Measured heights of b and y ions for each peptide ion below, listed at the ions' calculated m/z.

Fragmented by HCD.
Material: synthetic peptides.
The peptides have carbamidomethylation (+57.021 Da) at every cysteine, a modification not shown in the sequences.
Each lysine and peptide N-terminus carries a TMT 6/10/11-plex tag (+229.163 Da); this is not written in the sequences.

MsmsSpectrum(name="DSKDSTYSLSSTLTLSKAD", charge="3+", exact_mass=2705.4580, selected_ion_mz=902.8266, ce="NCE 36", mass_to_charge=np.array([134.0448,345.1971,395.2472,432.2292,452.7607,496.2767,546.8005,562.3398,628.3322,649.3718,671.8482,728.3902,762.4559,771.9062,789.4871,815.4222,858.4669,863.5035,865.9461,904.5140,922.4881,973.0120,976.5876,991.5460,1077.6353,1092.5938,1164.6674,1181.6414,1251.6993,1255.6571,1342.6891,1364.7834,1451.8154,1455.7732,1542.8052]), relInt=np.array([200,2400,400,300,10000,1200,3201,2600,4399,7900,9800,4099,4199,4600,200,2200,500,6099,2000,1200,800,600,1801,200,1200,500,1500,400,1899,500,500,300,400,300,200]), label=["y1","b1","b3 2+","b2","b4 2+","b5 2+","b6 2+","y3","b7 2+","y4","b8 2+","b9 2+","y5","b10 2+","b3","b11 2+","y14 2+","y6","b12 2+","b4","b13 2+","b14 2+","y7","b5","y8","b6","y9","y18 2+","y10","b7","b8","y11","y12","b9","b10"])

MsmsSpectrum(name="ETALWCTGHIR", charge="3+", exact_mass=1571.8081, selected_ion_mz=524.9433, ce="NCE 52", mass_to_charge=np.array([175.1190,213.1346,288.2030,359.2128,425.2619,460.2605,482.2834,531.2976,583.3311,644.3817,743.3617,929.4410]), relInt=np.array([3701,600,1400,5601,600,10000,1400,9199,1300,2100,1000,100]), label=["y1","y3 2+","y2","b1","y3","b2","y4","b3","y5","b4","y6","y7"])

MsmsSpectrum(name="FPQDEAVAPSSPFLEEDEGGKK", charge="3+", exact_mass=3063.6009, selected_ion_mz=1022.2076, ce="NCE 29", mass_to_charge=np.array([367.2704,376.2757,377.2386,395.7812,424.2919,474.2914,488.8132,546.3267,602.3500,610.8480,675.3693,717.3769,731.9113,733.5336,790.5551,805.4455,846.4195,847.5765,853.9719,897.4879,917.4566,941.0039,976.6191,989.5303,1016.5250,1025.0488,1074.5831,1087.5621,1091.6461,1110.1017,1174.6229,1220.6887,1232.1364,1271.6470,1344.6920,1345.1735,1349.7313,1358.6790,1455.7317,1462.8153,1602.8002,1609.8838,1706.9365,1715.8842,1793.9685,1844.9268,1881.0006,1973.9694,1978.0533]), relInt=np.array([200,1899,9502,400,2300,300,6299,1400,1100,1400,1000,4900,1200,400,700,100,2200,2500,4399,2100,5000,500,2100,10000,9800,4600,1200,9702,2000,900,1600,2200,500,700,3301,4600,2600,1300,3401,1000,500,400,1899,200,300,200,300,200,2000]), label=["y2 2+","y1","b1","y3 2+","y4 2+","b2","y5 2+","y6 2+","b3","y7 2+","y8 2+","b4","y9 2+","y2","y3","y10 2+","b5","y4","y11 2+","y12 2+","b6","y13 2+","y5","y14 2+","b7","y15 2+","y16 2+","b8","y6","y17 2+","y18 2+","y7","y19 2+","b10","y21 2+","b21 2+","y8","b11","b12","y9","b13","y10","y11","b14","y12","b15","y13","b16","y14"])

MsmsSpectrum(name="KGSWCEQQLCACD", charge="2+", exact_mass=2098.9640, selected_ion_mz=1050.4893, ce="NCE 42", mass_to_charge=np.array([134.0448,294.0754,365.1125,587.4281,603.8207,644.4496,667.8500,731.4816,731.8793,788.4213,917.5609,1077.5916,1206.6342,1334.6927,1462.7513]), relInt=np.array([400,6299,400,3999,9102,1700,10000,2500,5098,600,1801,1400,2500,1600,400]), label=["y1","y2","y3","b1","b6 2+","b2","b7 2+","b3","b8 2+","b9 2+","b4","b5","b6","b7","b8"])

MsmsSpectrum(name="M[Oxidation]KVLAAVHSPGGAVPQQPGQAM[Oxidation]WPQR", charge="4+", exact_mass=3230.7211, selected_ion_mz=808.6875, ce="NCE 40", mass_to_charge=np.array([175.1190,303.1775,400.2303,442.2774,471.2880,473.8116,503.6389,509.3302,522.6461,541.6533,543.7611,544.8488,565.3323,586.3096,594.3829,598.3551,662.9124,706.4284,733.3450,804.3821,805.3988,811.9763,847.4948,897.0291,946.6160,989.4622,1017.6531,1086.5149,1187.7587,1214.5735,1439.6848]), relInt=np.array([3958,417,5415,1666,3542,1042,625,2500,833,2917,1250,8125,2917,2708,10000,625,5835,6875,1459,1875,833,1875,2708,1666,1042,1875,1042,7915,3333,1042,833]), label=["y1","y2","y3","b8 3+","b9 3+","b4 2+","b10 3+","b5 2+","b11 3+","b12 3+","y9 2+","b6 2+","b13 3+","y4","b7 2+","b14 3+","b8 2+","b9 2+","y5","y6","y14 2+","b12 2+","b13 2+","b14 2+","b4","y8","b5","y9","b7","y10","y12"])

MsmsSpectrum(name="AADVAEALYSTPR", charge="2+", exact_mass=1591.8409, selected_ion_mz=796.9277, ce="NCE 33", mass_to_charge=np.array([272.1717,301.2073,372.2444,487.2714,586.3398,657.3769,786.4195,807.4359,857.4566,970.5406,1106.5841]), relInt=np.array([2222,4443,2222,10000,2222,1111,2222,2222,2222,1111,2222]), label=["y2","b1","b2","b3","b4","b5","b6","y7","b7","b8","y10"])

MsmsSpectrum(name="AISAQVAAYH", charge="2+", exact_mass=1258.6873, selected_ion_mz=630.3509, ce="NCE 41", mass_to_charge=np.array([156.0768,301.2073,319.1401,390.1772,414.2914,461.2143,501.3234,572.3605,700.4191,799.4875,870.5247,941.5618]), relInt=np.array([10000,1801,1500,300,1801,200,2000,2700,7700,2500,2200,700]), label=["y1","b1","y2","y3","b2","y4","b3","b4","b5","b6","b7","b8"])

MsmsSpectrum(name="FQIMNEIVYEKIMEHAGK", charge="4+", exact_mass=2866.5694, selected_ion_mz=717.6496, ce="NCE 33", mass_to_charge=np.array([321.2003,376.2757,433.2972,451.2418,504.3343,505.2972,555.3129,588.3357,618.3813,626.0304,641.3932,686.4128,749.4218,750.9341,770.4358,788.7547,812.4338,831.4409,832.4658,863.4647,881.9999,901.4763,927.5154,938.5420,984.0574,992.5073,1003.0633,1049.5776,1060.0847,1105.5913,1114.0990,1204.6598]), relInt=np.array([3181,1364,5908,454,5908,909,1818,1364,3635,909,3181,2273,3635,3181,1818,2273,1818,454,10000,1818,7729,1364,1364,1818,909,5908,454,454,909,1818,1818,909]), label=["y4 2+","y1","y2","y6 2+","y3","b2","y10 3+","y11 3+","b3","y12 3+","y4","y8 2+","b4","y9 2+","y5","b15 3+","b16 3+","b17 3+","y10 2+","b5","y11 2+","y6","b11 2+","y12 2+","b12 2+","b6","y13 2+","b13 2+","y14 2+","b7","b14 2+","b8"])

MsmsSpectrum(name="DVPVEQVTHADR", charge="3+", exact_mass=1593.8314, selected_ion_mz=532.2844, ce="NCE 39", mass_to_charge=np.array([175.1190,249.6246,290.1459,300.1484,345.1971,349.6826,361.1830,444.2656,498.2419,541.3184,576.2938,599.2896,617.8351,640.3867,698.3580,769.4293,826.4166,897.4879,955.4592]), relInt=np.array([2600,1200,300,900,1700,200,1600,10000,2200,1000,200,4099,100,3899,1700,2400,900,1000,600]), label=["y1","y4 2+","y2","y5 2+","b1","y6 2+","y3","b2","y4","b3","y10 2+","y5","b9 2+","b4","y6","b5","y7","b6","y8"])

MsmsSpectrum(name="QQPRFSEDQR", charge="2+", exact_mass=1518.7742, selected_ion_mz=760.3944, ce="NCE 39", mass_to_charge=np.array([175.1190,303.1775,358.2288,418.2045,486.2874,517.7543,551.7958,583.3401,609.3093,634.2791,673.3386,739.4412,781.3475,973.5417,1102.5842,1217.6112,1345.6698]), relInt=np.array([2800,10000,2400,300,2500,100,200,100,1000,200,200,200,200,100,500,2600,500]), label=["y1","y2","b1","y3","b2","y8 2+","b7 2+","b3","b8 2+","y5","b9 2+","b4","y6","b6","b7","b8","b9"])

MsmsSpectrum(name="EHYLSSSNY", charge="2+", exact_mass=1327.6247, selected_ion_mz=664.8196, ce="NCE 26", mass_to_charge=np.array([182.0812,296.1241,359.2128,383.1561,386.7132,430.2292,470.1881,473.7452,496.2717,517.2612,557.2202,574.2827,659.3350,670.3043,772.4191,859.4511,946.4832,1033.5151,1147.5581]), relInt=np.array([1600,3000,600,900,4099,4500,500,1801,4500,1600,800,6099,7300,600,10000,4500,2800,2900,1200]), label=["y1","y2","b1","y3","b4 2+","b5 2+","y4","b6 2+","b2","b7 2+","y5","b8 2+","b3","y6","b4","b5","b6","b7","b8"])

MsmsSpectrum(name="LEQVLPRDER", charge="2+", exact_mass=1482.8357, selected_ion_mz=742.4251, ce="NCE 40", mass_to_charge=np.array([175.1190,304.1616,343.2543,419.1885,472.2969,506.7803,533.3345,590.8480,600.3555,655.3693,672.3423,699.4238,812.5079,884.4948,1065.6617,1141.5961,1180.6887,1309.7313]), relInt=np.array([4700,10000,2700,900,3401,200,400,1600,5298,900,500,4299,3401,100,200,100,1400,800]), label=["y1","y2","b1","y3","b2","y8 2+","b7 2+","b8 2+","b3","b9 2+","y5","b4","b5","y7","b7","y9","b8","b9"])